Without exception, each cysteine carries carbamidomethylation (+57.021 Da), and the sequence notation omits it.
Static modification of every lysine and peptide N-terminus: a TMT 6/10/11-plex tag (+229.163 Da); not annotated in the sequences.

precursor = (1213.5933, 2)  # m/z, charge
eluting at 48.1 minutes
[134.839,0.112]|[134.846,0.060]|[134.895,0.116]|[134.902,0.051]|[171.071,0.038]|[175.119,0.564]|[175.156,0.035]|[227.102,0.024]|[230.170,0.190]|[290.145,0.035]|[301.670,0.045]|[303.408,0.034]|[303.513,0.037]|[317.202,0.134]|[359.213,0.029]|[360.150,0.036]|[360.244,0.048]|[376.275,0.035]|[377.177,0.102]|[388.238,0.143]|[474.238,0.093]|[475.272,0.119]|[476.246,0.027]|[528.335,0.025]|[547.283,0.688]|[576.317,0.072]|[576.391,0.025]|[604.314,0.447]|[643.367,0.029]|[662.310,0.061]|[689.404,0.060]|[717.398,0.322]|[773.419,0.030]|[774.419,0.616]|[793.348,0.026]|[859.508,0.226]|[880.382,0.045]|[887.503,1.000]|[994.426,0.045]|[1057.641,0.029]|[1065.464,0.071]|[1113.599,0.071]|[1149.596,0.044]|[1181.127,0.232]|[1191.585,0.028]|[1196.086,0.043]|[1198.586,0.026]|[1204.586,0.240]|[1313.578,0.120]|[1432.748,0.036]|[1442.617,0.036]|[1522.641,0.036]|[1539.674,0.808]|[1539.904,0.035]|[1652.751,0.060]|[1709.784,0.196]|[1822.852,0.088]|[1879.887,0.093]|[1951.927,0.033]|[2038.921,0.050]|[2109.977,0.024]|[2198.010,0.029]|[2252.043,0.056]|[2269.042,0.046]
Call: SASELGLPETFANSMDAVSDR [0.99]
PTMs: only the fixed ones; Precursor mass error: +3.6 ppm; Cleavages seen: 19 of 20; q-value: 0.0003; Protein: Argininosuccinate lyase (argH, A0ABX6NEH3); Organism: Oceanidesulfovibrio marinus; Observed mass: 2425.172 Da; Order not fixed by the main ion series: T10-F11
Marked peaks: 175.119 -> y1 | 227.102 -> internal-PE | 230.170 -> cleaved tag | 290.145 -> y2 | 317.202 -> b1 | 360.150 -> y3-17 | 360.244 -> a2 | 377.177 -> y3 | 388.238 -> b2 | 475.272 -> b3 | 476.246 -> y4 | 547.283 -> y5 | 576.317 -> a4 | 604.314 -> b4 | 662.310 -> y6 | 689.404 -> a5 | 717.398 -> b5 | 774.419 -> b6 | 793.348 -> y7 | 859.508 -> a7 | 880.382 -> y8 | 887.503 -> b7 | 994.426 -> y9 | 1065.464 -> y10 | 1113.599 -> b9 | 1204.586 -> precursor-18(2+) | 1313.578 -> y12 | 1432.748 -> b12 | 1442.617 -> y13 | 1522.641 -> y14-17 | 1539.674 -> y14 | 1652.751 -> y15 | 1709.784 -> y16 | 1822.852 -> y17 | 1879.887 -> b16 | 2038.921 -> y19 | 2109.977 -> y20 | 2252.043 -> b20

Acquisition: The sample was prepared from Oceanidesulfovibrio marinus. The sample: run type: fraction series; strain: CS1; material: cells. The sample was digested using trypsin. Acquired on Q Exactive Plus with HCD.